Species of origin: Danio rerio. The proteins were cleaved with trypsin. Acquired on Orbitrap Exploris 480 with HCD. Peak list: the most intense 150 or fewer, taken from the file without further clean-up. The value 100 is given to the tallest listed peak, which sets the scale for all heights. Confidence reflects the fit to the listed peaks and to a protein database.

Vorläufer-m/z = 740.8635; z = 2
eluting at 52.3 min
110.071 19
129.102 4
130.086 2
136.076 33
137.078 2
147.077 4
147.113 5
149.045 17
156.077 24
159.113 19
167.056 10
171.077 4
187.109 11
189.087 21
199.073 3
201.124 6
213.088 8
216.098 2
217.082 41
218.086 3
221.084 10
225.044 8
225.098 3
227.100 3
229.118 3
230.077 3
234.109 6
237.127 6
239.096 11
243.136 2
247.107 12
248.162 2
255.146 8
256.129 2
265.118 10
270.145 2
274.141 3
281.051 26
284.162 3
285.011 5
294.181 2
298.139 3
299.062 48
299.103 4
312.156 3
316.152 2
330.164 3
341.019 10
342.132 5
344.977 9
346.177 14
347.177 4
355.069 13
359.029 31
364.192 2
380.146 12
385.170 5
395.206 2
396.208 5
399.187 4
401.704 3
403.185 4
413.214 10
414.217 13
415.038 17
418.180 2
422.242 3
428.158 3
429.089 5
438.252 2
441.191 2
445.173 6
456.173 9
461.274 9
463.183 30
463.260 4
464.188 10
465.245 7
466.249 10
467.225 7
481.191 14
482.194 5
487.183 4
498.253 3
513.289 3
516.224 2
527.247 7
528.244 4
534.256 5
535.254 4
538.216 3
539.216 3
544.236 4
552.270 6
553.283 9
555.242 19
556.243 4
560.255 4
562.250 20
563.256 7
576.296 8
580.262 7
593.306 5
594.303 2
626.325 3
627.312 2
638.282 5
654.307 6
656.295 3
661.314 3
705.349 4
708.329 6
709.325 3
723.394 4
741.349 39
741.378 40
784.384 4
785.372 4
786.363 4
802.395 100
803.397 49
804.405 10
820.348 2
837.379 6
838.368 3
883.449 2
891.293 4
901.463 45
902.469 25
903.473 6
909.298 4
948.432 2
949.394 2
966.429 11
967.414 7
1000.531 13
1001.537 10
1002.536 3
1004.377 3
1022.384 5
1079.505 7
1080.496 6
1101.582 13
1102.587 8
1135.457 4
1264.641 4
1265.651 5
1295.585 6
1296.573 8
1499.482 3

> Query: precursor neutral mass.
First m/z − 1.00728, then × 2: 1479.712 Da.

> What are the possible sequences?
SEYTVVPEDNVTK - 99%

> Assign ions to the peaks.
129.102 → y1-H2O
130.086 → y1-NH3
136.076 → immonium Y
137.078 → immonium Y M+1
147.113 → y1
189.087 → a2
199.073 → b2-H2O
217.082 → b2
218.086 → b2 M+1
248.162 → y2
342.132 → internal PED
380.146 → b3
401.704 → y7 2+
456.173 → internal PEDN
461.274 → y4
463.183 → b4-H2O
464.188 → b4-H2O M+1
481.191 → b4
482.194 → b4 M+1
552.270 → a5
555.242 → internal PEDNV
556.243 → internal PEDNV M+1
562.250 → b5-H2O
563.256 → b5-H2O M+1
576.296 → y5
580.262 → b5
661.314 → b6-H2O
705.349 → y6
784.384 → y7-H2O
785.372 → y7-NH3
802.395 → y7
803.397 → y7 M+1
804.405 → y7 M+2
883.449 → y8-H2O
901.463 → y8
902.469 → y8 M+1
903.473 → y8 M+2
1000.531 → y9
1001.537 → y9 M+1
1002.536 → y9 M+2
1101.582 → y10
1102.587 → y10 M+1
1264.641 → y11
1265.651 → y11 M+1

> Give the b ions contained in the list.
b2, b3, b4 and b5.

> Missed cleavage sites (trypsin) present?
No missed cleavages.

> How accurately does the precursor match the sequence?
Taking 740.8619 as the calculated m/z, the error equals +2.1 ppm.